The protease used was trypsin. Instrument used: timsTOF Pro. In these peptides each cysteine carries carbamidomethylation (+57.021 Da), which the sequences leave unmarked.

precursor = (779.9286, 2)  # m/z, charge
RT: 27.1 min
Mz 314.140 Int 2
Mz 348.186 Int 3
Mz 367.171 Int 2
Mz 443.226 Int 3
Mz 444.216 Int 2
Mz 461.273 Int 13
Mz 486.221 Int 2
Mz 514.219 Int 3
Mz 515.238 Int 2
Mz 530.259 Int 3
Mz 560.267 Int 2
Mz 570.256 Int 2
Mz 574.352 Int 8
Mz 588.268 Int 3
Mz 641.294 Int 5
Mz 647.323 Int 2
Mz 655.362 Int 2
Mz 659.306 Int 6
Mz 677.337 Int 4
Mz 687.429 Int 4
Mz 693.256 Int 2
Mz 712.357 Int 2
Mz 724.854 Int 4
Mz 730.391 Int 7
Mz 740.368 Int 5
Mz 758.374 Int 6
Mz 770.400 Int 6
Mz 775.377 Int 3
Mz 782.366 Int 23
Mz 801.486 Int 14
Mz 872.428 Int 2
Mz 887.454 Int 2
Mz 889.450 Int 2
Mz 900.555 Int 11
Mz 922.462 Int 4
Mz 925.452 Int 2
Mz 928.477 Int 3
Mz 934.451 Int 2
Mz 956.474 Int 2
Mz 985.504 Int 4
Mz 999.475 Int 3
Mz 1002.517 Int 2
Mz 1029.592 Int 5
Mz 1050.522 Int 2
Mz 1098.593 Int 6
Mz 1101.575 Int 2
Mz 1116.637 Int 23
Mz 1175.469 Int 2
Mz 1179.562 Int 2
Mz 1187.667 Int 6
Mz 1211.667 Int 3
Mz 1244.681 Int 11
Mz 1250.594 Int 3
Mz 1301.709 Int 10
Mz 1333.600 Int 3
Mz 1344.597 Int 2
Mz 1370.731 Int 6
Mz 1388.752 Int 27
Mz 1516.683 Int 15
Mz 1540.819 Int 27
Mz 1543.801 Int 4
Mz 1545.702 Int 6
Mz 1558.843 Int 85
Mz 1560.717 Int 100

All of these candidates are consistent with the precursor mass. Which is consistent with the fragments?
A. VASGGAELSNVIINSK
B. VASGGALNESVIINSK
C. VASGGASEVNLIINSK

C.

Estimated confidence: high
Ion assignments: {"348.186": "y3", "443.226": "b6", "461.273": "y4", "530.259": "b7", "574.352": "y5", "641.294": "b8-18", "659.306": "b8", "687.429": "y6", "730.391": "y15^2+", "740.368": "b9-18", "758.374": "b9", "801.486": "y7", "872.428": "b10", "900.555": "y8", "985.504": "b11", "1029.592": "y9", "1098.593": "b12", "1116.637": "y10", "1187.667": "y11", "1211.667": "b13", "1244.681": "y12", "1301.709": "y13", "1370.731": "y14-18", "1388.752": "y14", "1558.843": "precursor"}